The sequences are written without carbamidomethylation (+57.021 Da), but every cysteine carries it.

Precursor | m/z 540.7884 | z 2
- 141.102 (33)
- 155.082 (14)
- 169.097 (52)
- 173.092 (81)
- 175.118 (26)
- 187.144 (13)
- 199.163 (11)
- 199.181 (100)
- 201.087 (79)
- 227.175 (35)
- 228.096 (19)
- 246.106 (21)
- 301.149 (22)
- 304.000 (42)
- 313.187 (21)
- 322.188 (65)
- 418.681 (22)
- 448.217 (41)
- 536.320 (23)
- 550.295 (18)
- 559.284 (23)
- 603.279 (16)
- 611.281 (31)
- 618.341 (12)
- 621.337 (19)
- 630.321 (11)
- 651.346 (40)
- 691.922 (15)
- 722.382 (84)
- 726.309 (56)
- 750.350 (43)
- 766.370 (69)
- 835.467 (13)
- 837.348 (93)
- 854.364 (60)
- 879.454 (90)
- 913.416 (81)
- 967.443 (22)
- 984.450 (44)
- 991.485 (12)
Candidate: SGTITALDFR
Match probability: 0.99
Modified residues: none
Molecular formula: C47H77N13O16
Mass error: +1.0 ppm
Explained intensity: 17%
Bond coverage: 6 of 9
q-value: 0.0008
Organism: Danio rerio
Interpreted peaks: y1 175.118 | b3-H2O 228.096 | b3 246.106 | y2 322.188 | y4 550.295 | y5 621.337 | y6 722.382 | y7 835.467

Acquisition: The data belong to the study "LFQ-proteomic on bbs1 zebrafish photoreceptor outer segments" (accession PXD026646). Sample species: Danio rerio. The sample: material: photoreceptor outer segments (retina); genotype: bbs1 knockout; time: adult, 5 months; extract: sucrose gradient enriched outer segments. Proteins were digested with trypsin. Mass spectrometer: Q Exactive HF. Fragmentation method: HCD.